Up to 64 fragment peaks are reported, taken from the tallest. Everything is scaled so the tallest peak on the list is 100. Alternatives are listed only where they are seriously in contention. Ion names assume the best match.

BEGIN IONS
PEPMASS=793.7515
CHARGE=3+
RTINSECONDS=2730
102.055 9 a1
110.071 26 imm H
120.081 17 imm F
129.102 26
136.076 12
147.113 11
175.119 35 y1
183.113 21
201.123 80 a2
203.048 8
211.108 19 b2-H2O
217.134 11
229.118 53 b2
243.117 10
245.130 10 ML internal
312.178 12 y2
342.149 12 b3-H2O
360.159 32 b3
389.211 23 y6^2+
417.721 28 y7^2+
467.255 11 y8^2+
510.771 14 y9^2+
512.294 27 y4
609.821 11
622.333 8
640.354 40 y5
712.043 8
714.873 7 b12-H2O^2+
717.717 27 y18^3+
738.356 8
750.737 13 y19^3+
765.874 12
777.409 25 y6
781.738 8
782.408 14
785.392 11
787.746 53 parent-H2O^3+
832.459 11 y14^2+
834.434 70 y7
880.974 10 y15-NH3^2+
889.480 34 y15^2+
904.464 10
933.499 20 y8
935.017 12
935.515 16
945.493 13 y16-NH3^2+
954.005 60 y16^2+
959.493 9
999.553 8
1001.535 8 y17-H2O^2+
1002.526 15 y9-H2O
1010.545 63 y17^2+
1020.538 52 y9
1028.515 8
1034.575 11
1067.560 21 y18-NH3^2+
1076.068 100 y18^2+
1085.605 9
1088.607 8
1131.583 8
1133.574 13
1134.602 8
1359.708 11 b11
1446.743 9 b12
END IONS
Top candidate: EVMLENFRNLLSVGHQSLHR
Reliability: high
Alternative assignments: none close
Modified residues: none; Calculated monoisotopic mass: 2378.2277 Da; Error: +2.1 ppm; Backbone bonds with an ion: 14 of 19; Measured neutral mass: 2378.233 Da; Stretches of unproven order: F7-L11, S17-L18

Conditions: Sample details: run type: standard. Method used for fragmentation: HCD. Origin: chemical peptide synthesis.